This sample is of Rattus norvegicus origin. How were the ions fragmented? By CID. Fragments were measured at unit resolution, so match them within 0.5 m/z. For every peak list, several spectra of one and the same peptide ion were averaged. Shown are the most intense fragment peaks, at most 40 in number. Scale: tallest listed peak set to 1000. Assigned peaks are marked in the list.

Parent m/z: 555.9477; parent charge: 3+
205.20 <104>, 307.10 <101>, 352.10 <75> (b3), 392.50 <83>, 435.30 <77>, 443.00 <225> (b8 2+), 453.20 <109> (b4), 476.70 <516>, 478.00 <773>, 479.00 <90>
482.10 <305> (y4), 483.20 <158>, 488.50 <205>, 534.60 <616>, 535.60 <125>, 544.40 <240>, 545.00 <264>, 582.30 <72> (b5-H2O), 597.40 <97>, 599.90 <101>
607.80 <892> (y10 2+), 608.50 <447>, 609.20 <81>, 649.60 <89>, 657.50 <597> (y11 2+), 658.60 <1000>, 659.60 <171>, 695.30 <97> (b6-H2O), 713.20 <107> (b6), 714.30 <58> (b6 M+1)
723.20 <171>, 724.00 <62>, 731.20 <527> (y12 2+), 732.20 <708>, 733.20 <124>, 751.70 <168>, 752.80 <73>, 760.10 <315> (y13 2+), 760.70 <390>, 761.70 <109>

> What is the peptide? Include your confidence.
- FGFTFLGNWNGHIR (prob. 0.99)

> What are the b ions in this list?
b3, b4, b6 and b8.

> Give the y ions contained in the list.
y4, y10, y11, y12 and y13.

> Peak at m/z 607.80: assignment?
At m/z 607.80 the ion is y10 2+, which denotes the last 10 residues (FLGNWNGHIR), charge 2+.